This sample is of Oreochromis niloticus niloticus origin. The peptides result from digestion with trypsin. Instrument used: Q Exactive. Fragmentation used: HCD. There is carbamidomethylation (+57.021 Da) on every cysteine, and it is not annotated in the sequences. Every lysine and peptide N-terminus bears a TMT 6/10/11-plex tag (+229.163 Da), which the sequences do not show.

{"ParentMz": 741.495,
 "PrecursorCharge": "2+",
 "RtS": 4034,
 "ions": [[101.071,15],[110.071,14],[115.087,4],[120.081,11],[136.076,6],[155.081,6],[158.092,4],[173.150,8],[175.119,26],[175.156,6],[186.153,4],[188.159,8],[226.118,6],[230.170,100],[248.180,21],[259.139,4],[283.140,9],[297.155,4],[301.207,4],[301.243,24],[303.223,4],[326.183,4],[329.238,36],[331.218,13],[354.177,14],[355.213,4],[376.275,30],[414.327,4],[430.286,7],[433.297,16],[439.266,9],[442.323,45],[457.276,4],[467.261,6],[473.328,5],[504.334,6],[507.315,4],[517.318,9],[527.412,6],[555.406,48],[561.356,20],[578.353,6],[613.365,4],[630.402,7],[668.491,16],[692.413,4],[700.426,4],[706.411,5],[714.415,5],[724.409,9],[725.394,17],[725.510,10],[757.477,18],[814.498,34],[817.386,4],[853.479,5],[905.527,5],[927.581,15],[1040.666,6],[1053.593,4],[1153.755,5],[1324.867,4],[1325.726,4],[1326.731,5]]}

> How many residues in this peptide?
Peptide length = 11 residues.

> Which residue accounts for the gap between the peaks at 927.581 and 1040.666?
The separation is 113.085, consistent with leucine or isoleucine (L/I) at residue mass 113.084.

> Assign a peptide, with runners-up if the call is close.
{"VLLIGPVGAGK": "almost certain"}

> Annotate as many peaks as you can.
m/z 155.081: internal GP
m/z 230.170: intact tag
m/z 301.243: a1
m/z 329.238: b1
m/z 376.275: y1
m/z 414.327: a2
m/z 433.297: y2
m/z 442.323: b2
m/z 504.334: y3
m/z 527.412: a3
m/z 555.406: b3
m/z 561.356: y4
m/z 668.491: b4
m/z 725.510: b5
m/z 757.477: y6
m/z 814.498: y7
m/z 927.581: y8
m/z 1040.666: y9
m/z 1153.755: y10

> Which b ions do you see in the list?
b1, b2, b3, b4 and b5.